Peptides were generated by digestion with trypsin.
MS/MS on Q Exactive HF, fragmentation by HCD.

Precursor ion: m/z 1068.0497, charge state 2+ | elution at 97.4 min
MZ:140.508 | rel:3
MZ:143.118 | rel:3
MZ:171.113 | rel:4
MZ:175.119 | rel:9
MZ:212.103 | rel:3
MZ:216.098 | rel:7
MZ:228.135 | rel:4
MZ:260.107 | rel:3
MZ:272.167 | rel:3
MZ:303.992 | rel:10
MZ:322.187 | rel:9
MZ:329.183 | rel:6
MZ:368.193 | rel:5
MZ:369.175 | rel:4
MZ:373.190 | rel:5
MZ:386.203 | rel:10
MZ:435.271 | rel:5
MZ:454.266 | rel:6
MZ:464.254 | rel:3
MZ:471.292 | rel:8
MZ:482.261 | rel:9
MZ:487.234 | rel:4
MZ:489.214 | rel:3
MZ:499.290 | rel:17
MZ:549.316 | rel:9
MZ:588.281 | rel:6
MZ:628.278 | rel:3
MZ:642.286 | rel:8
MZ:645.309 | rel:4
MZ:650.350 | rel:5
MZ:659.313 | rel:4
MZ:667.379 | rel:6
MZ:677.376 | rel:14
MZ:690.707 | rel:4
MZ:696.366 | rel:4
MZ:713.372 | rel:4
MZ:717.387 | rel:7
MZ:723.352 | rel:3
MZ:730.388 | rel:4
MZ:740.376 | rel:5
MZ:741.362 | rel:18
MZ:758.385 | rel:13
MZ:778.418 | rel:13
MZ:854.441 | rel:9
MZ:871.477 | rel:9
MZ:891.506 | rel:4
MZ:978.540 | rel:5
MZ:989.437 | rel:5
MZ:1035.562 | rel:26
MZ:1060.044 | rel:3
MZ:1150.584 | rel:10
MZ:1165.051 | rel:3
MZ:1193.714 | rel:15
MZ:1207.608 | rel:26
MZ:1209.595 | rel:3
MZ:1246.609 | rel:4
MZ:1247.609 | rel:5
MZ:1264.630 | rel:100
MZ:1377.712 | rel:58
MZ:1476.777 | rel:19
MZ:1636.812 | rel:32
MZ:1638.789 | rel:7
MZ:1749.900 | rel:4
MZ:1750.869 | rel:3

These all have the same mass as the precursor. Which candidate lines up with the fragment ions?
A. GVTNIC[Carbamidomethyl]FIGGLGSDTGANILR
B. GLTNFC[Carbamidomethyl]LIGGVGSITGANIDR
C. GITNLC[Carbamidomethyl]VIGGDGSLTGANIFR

The answer is GITNLC[Carbamidomethyl]VIGGDGSLTGANIFR, option C. Ion matches (b and y): 2 for A, 4 for B and 22 for C.

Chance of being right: 0.99
Annotation: 143.118 a2; 171.113 b2; 175.119 y1; 216.098 int TN; 228.135 int NL; 260.107 int C[Carbamidomethyl]V; 322.187 y2; 329.183 int ITN; 368.193 b4-H2O; 369.175 b4-NH3; 373.190 int LC[Carbamidomethyl]V; 386.203 b4; 435.271 y3; 471.292 a5; 482.261 b5-NH3; 487.234 int NLC[Carbamidomethyl]V; 489.214 int TNLC[Carbamidomethyl]; 499.290 b5; 549.316 y4; 642.286 b6-NH3; 659.313 b6; 677.376 y6; 730.388 y15-NH3++; 740.376 b7-H2O; 741.362 b7-NH3; 758.385 b7; 778.418 y7; 854.441 b8-NH3; 871.477 b8; 891.506 y8; 978.540 y9; 1035.562 y10; 1150.584 y11; 1207.608 y12; 1246.609 y13-H2O; 1247.609 y13-NH3; 1264.630 y13; 1377.712 y14; 1476.777 y15; 1636.812 y16; 1749.900 y17